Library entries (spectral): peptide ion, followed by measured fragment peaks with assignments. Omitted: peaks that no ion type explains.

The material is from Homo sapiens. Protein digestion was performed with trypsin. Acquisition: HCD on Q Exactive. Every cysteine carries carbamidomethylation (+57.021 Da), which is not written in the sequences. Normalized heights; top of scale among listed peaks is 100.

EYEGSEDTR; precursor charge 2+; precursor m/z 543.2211
102.055  52% = a1
136.075  39% = Y immonium
175.118  13% = y1
265.117  81% = a2
275.102  49% = b2-H2O
276.166  68% = y2
391.194  17% = y3
520.233  17% = y4
607.268  21% = y5
664.291  100% = y6
775.318  17% = y7-H2O
793.332  80% = y7
Estimated confidence: 0.99

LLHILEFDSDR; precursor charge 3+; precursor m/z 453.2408
102.055  15% = E immonium
110.071  29% = H immonium
120.081  100% = F immonium
158.092  6% = y1-NH3
175.118  41% = y1
199.180  10% = a2
223.154  9% = int LH-CO
227.175  6% = b2
251.149  23% = int LH
263.103  6% = int FD
290.144  6% = y2
346.224  5% = b3-H2O
364.233  45% = b3
449.323  6% = a4
474.192  4% = y4-H2O
477.317  20% = b4
492.203  54% = y4
493.274  5% = int HILE
590.401  12% = b5
639.271  25% = y5
719.443  11% = b6
750.298  4% = y6-H2O
768.313  4% = y6
Estimated confidence: 0.99

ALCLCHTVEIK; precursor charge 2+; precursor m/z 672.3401
102.055  16% = E immonium
110.071  36% = H immonium
129.102  100% = y1-H2O
130.086  37% = y1-NH3
133.043  68% = C(cam) immonium
147.112  71% = y1
157.133  71% = a2
185.128  27% = b2
201.122  14% = int TV
229.117  14% = int VE
242.184  10% = y2-H2O
246.126  11% = int LC-CO
260.196  55% = y2
274.121  10% = int LC
345.158  45% = b3
371.229  14% = y3-H2O
389.237  12% = y3
488.304  7% = y4
571.770  8% = y9-NH3^2
580.281  65% = y9^2
589.354  13% = y5
636.825  17% = y10^2
663.341  14% = precursor-H2O^2
663.842  15% = precursor-H2O^2 13C
726.413  22% = y6
856.379  12% = b7
886.440  35% = y7
937.433  9% = b8-H2O
955.439  12% = b8
999.528  32% = y8
1084.487  45% = b9
1159.555  31% = y9
Estimated confidence: 0.99